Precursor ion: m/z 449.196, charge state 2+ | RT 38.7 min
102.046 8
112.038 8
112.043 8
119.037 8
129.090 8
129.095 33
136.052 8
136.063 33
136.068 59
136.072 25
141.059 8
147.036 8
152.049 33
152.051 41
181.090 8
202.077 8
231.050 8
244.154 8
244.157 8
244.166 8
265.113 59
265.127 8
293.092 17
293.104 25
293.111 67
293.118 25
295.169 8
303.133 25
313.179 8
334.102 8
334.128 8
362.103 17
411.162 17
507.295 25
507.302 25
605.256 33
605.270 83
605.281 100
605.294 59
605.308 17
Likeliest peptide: YEPPS[Phospho]PK (0.80); something unlisted (0.20)
Neutral mass: 896.377 Da
Assignments: 605.270 y5; 293.111 b2; 265.113 a2; 303.133 y5^2; 507.295 y5-98; 411.162 y3; 244.166 y2

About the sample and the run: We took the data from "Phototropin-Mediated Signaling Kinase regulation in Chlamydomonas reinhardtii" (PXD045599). Material from Chlamydomonas reinhardtii was analysed. Enzyme used for proteolysis: trypsin. Tandem mass spectra were obtained on TripleTOF 5600.